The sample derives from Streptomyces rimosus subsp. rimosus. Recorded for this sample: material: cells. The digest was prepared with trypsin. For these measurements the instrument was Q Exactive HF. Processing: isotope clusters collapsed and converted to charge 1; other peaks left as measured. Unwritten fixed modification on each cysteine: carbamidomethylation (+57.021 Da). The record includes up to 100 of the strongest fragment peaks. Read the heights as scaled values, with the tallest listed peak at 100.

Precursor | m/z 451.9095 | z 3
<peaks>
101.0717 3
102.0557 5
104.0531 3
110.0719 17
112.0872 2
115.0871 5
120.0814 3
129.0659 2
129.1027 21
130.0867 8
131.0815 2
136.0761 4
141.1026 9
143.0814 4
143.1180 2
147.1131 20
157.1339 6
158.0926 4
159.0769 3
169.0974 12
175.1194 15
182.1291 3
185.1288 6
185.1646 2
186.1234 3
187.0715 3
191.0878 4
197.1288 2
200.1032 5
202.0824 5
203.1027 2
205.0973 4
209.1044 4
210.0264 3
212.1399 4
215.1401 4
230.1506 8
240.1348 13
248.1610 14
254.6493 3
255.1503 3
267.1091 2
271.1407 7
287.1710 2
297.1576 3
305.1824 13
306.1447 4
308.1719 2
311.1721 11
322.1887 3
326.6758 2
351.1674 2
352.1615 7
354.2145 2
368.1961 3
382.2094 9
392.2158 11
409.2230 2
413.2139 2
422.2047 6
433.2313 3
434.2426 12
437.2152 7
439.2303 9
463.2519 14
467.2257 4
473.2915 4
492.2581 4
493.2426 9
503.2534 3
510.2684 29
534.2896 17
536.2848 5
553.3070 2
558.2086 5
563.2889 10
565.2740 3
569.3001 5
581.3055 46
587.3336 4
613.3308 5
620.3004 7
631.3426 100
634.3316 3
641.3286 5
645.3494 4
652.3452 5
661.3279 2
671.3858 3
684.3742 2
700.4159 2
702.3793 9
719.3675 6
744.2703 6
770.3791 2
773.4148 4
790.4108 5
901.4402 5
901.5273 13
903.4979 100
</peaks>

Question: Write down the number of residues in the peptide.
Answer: It has 16 residues.

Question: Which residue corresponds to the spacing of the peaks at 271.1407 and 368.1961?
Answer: The peaks are 97.0554 apart, matching proline (P) with residue mass 97.0528.

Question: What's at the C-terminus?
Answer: K, that is, lysine.

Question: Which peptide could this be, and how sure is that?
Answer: QAAPAAAAAPAASGTK 0.99

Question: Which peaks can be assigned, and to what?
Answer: 101.0717 a1, 115.0871 int. AA-CO, 129.1027 y1-H2O, 130.0867 y1-NH3, 131.0815 int. AS-CO, 141.1026 int. AP-CO, 143.0814 int. AA, 147.1131 y1, 159.0769 int. AS, 169.0974 int. AP, 200.1032 b2, 230.1506 y2-H2O, 240.1348 int. AAP, 248.1610 y2, 271.1407 b3, 287.1710 y3-H2O, 305.1824 y3, 311.1721 int. AAPA, 351.1674 b4-NH3, 368.1961 b4, 382.2094 int. PAAAA, 392.2158 y4, 409.2230 y15+++, 422.2047 b5-NH3, 439.2303 b5, 463.2519 y5, 492.2581 b6-H2O, 493.2426 b6-NH3, 510.2684 b6, 534.2896 y6, 553.3070 a7, 563.2889 b7-H2O, 569.3001 y14-NH3++, 581.3055 b7, 613.3308 y15++, 631.3426 y7, 634.3316 b8-H2O, 652.3452 b8, 684.3742 y8-H2O, 702.3793 y8, 773.4148 y9